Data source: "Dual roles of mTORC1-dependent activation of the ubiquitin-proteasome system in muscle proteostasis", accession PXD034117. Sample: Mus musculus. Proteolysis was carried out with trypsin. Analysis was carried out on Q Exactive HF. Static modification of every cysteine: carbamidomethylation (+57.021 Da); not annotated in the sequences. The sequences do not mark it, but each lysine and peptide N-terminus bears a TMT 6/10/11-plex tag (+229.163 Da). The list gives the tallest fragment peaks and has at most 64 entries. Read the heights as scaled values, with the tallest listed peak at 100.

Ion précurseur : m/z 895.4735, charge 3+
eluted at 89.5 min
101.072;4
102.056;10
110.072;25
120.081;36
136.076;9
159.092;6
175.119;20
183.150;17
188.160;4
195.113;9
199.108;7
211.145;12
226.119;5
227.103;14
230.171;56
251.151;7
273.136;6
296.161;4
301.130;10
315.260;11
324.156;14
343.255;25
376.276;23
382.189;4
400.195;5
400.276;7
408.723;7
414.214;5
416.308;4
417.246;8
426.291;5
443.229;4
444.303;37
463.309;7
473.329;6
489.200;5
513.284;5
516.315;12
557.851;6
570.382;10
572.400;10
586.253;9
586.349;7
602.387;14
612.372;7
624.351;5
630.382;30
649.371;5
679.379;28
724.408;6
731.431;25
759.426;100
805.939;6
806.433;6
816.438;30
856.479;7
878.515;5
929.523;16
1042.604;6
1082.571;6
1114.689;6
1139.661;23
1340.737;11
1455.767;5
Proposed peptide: LTWEPPEFDGGSPILHYVLER
Estimated confidence: 0.99
Formula: C123[13C]4H187N28[15N]O35; Calculated mass: 2683.3849 Da; Mass error: +5.1 ppm; Explained intensity: 83%; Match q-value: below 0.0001; Source protein: Titin (Ttn, A2ASS6); Position in protein: 16287-16307; Organism: Mus musculus; Observed mass: 2683.399 Da
Matched peaks:
175.119 y1 +R
417.246 y3 +LE
516.315 y4 +V
679.379 y5 +Y
816.438 y6 +H
408.723 y6++
929.523 y7 +L
1042.604 y8 +I
1139.661 y9 +P
1340.737 y12 +GGS
1455.767 y13 +D
343.255 b1 +L
444.303 b2 +T
630.382 b3 +W
759.426 b4 +E
856.479 b5 +P
1082.571 b7 +PE
426.291 b2-H2O
612.372 b3-H2O
315.260 a1
416.308 a2
602.387 a3
731.431 a4
183.150 internal PI-CO
195.113 internal PP
199.108 internal EP-CO
211.145 internal PI
227.103 internal EP
251.151 internal LH
273.136 internal HY-CO
301.130 internal HY
324.156 internal EPP
414.214 internal LHY
489.200 internal PEFD
513.284 internal LHYV
586.253 internal PPEFD
624.351 internal PILHY
102.056 imm. E
110.072 imm. H
120.081 imm. F
136.076 imm. Y
159.092 imm. W
230.171 whole tag